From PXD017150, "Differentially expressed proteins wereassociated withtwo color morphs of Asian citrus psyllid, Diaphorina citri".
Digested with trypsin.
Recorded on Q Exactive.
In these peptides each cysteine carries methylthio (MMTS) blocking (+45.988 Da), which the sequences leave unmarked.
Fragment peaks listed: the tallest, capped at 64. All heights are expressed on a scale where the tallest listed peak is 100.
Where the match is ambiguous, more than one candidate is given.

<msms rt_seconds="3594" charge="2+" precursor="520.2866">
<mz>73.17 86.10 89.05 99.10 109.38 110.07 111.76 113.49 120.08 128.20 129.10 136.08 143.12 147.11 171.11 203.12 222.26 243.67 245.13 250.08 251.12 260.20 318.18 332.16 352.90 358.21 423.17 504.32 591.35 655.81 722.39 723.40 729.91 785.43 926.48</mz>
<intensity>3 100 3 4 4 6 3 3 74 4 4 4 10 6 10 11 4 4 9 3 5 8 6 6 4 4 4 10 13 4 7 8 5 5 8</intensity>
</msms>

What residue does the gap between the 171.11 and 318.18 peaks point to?
The residue matching the gap of 147.07 is phenylalanine (F), residue mass 147.07.

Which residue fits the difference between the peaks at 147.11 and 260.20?
Here the gap is 113.09, a match for leucine or isoleucine (L/I) with its residue mass of 113.08.

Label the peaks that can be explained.
147.11,y1 +K
260.20,y2 +I
504.32,y4 +PF
591.35,y5 +S
722.39,y6 +M
926.48,y8 +GF
171.11,b2 +LG
318.18,b3 +F
129.10,y1-H2O
143.12,a2
245.13,internal-PF
332.16,internal-SPF
358.21,internal-PFI
423.17,internal-GFMS
86.10,imm L/I
120.08,imm F

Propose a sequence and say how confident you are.
  LGFMSPFIK [0.99]

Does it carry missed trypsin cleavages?
No site was missed.

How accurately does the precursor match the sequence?
Error +1.4 ppm vs. calculated m/z 520.2859.